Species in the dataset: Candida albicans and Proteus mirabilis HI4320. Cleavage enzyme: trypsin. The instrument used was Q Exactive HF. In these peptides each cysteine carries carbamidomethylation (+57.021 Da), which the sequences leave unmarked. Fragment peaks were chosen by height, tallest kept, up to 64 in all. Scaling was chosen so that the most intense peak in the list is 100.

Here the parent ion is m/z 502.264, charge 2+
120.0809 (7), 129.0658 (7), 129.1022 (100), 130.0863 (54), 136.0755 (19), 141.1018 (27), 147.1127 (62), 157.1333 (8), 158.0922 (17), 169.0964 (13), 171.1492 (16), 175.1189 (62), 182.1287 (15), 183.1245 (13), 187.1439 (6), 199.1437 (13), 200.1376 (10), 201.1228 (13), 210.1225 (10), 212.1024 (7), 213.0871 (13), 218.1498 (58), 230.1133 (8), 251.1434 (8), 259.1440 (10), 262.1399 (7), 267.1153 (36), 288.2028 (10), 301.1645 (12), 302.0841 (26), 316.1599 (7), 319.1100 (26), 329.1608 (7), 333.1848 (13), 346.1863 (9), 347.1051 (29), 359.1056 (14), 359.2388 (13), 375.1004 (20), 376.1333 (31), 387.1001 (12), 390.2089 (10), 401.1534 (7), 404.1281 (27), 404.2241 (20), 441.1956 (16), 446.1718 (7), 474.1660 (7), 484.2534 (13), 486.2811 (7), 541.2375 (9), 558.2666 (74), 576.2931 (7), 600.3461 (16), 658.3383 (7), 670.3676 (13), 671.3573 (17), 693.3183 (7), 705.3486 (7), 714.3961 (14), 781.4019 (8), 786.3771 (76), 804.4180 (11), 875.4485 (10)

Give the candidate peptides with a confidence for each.
[Delta:H(2)C(2)]-RYPDLDAK (very likely)

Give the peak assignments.
129.10 y1-H2O+
786.38 b6+
558.27 b4+
147.11 y1+
218.15 y2+
130.09 y1-NH3+
136.08 Y immonium
671.36 b5+
441.20 internal-PDLD
201.12 y2-NH3+
183.12 b1+
200.14 y2-H2O+
541.24 b4-NH3+
346.19 b2+
329.16 b2-NH3+
658.34 y6+

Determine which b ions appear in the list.
b1, b2, b4, b5 and b6.

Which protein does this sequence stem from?
Aspartate--ammonia ligase (asnA, B4F0D5, Proteus mirabilis), residues 176 to 183.

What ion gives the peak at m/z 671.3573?
It is b5+ at m/z 671.3573: the first 5 residues (RYPDL), charge 1+.

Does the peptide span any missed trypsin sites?
missed=1; after R1.